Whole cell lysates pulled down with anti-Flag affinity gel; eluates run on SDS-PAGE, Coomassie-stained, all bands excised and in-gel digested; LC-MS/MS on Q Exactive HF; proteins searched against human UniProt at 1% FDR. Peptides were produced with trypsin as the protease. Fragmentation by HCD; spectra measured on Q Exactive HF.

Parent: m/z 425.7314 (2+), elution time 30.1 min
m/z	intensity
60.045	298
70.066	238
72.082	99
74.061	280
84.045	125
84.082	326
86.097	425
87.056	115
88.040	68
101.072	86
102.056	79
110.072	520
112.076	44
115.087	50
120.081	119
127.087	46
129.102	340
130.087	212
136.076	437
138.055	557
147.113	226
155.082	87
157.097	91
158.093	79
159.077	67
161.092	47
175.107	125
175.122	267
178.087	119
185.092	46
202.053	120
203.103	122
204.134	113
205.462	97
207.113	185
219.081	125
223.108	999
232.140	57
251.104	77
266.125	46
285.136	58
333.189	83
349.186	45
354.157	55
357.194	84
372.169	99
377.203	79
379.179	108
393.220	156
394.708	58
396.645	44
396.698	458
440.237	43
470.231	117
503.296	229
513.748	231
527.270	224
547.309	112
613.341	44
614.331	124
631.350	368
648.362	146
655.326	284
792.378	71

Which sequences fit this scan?
TTTGITEK
Confidence: high

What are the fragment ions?
  74.061 a1
  84.045 imm. E-H2O
  84.082 imm. K-NH3
  86.097 imm. L/I
  102.056 imm. E
  129.102 y1-H2O
  130.087 y1-NH3
  147.113 y1
  175.107 a2
  185.092 b2-H2O
  203.103 b2
  377.203 y3
  547.309 y5
  648.362 y6

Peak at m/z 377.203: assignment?
Ion: y3. m/z: 377.203. Corresponds to the last 3 residues (TEK), charge 1+.

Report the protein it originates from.
Zinc finger C3H1 domain-containing protein (ZFC3H1, O60293), residues 1108 to 1115.